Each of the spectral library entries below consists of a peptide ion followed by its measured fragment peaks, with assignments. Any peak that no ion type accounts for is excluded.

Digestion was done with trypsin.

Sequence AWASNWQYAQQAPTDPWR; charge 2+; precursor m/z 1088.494
258.124 [0.23][b2] 329.159 [0.09][b3] 458.252 [1.00][y3] 491.224 [0.10][int QYAQ] 530.233 [0.07][b5] 549.250 [0.07][int WQYA]
674.326 [0.05][y5] 699.285 [0.06][b6-NH3] 716.308 [0.13][b6] 771.379 [0.86][y6] 827.350 [0.10][b7-NH3] 842.416 [0.47][y7]
952.450 [0.15][y8-H2O] 970.470 [0.27][y8] 1007.443 [0.09][b8] 1060.469 [0.07][b9-H2O] 1078.486 [0.06][b9] 1080.508 [0.14][y9-H2O]
1098.537 [0.48][y9] 1169.573 [0.49][y10] 1332.634 [0.55][y11] 1460.689 [0.29][y12] 1646.766 [0.11][y13]
ID confidence: 90%

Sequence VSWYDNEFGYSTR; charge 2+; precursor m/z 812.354
120.081 [0.05][imm F] 136.075 [0.11][imm Y] 159.093 [1.00][imm W] 246.124 [0.10][int SW-CO] 256.108 [0.04][int SW-H2O] 274.120 [0.14][int SW]
276.169 [0.03][y2] 346.171 [0.02][y3-NH3] 363.198 [0.14][y3] 526.257 [0.07][y4] 583.285 [0.34][y5] 712.339 [0.07][y6-H2O]
730.354 [0.54][y6] 859.395 [0.18][y7] 973.437 [0.53][y8] 1088.463 [0.86][y9] 1233.528 [0.08][y10-H2O] 1251.528 [0.92][y10]
1437.615 [0.16][y11] 1524.646 [0.08][y12]
ID confidence: 99%

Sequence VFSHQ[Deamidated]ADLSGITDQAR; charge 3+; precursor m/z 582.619
110.071 [0.39][imm H] 120.079 [0.24][imm F] 175.122 [0.27][y1] 219.150 [0.07][a2] 374.216 [0.23][y3] 489.242 [0.30][y4]
565.278 [0.15][y11-NH3^2+] 590.290 [1.00][y5] 600.278 [0.11][b5] 671.323 [0.07][b6] 760.401 [0.39][y7] 786.342 [0.39][b7]
847.429 [0.23][y8] 899.426 [0.16][b8] 1025.472 [0.17][b10-H2O] 1043.479 [0.18][b10]
ID confidence: 95%